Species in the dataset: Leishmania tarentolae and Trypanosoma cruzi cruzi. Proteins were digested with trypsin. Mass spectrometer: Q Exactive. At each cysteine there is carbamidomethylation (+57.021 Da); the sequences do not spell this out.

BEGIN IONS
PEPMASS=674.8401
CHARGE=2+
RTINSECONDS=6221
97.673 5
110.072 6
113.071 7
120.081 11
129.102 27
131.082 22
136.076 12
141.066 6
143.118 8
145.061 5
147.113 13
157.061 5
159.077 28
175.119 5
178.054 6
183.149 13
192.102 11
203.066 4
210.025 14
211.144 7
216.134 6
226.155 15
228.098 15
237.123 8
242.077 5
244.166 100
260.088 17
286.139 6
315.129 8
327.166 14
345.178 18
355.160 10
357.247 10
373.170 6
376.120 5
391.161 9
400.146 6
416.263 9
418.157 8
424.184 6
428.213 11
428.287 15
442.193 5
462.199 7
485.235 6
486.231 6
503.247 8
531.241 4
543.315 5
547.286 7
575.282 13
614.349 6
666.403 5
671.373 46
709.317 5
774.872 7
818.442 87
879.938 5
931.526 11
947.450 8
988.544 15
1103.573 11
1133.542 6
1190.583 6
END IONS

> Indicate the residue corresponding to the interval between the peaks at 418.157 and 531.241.
The gap equals 113.084 and corresponds to leucine or isoleucine (L/I), which has a residue mass of 113.084.

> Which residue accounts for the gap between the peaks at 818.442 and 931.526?
Here the gap is 113.084, a match for leucine or isoleucine (L/I) with its residue mass of 113.084.

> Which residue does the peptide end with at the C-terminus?
Lysine, written K.

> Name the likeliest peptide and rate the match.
{"ASSN(deam)GIFGADALPK": "high, 99%"}

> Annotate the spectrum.
120.081 -> Imm-F | 129.102 -> y1-H2O | 131.082 -> a2 | 141.066 -> b2-H2O | 147.113 -> y1 | 159.077 -> b2 | 183.149 -> int(LP-CO) | 203.066 -> int(SN(deam)) | 211.144 -> int(LP) | 226.155 -> y2-H2O | 228.098 -> b3-H2O | 242.077 -> int(SN(deam)G-H2O) | 244.166 -> y2 | 260.088 -> int(SN(deam)G) | 286.139 -> int(N(deam)GI) | 315.129 -> int(GADA) | 357.247 -> y3 | 373.170 -> int(SN(deam)GI) | 391.161 -> int(FGAD) | 400.146 -> b5-H2O | 418.157 -> b5 | 428.287 -> y4 | 503.247 -> a6 | 531.241 -> b6 | 543.315 -> y5 | 614.349 -> y6 | 671.373 -> y7 | 818.442 -> y8 | 931.526 -> y9 | 988.544 -> y10 | 1103.573 -> y11

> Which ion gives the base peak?
The peak at m/z 244.166 is y2: the last 2 residues (PK), charge 1+.

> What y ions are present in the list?
y1, y2, y3, y4, y5, y6, y7, y8, y9, y10 and y11.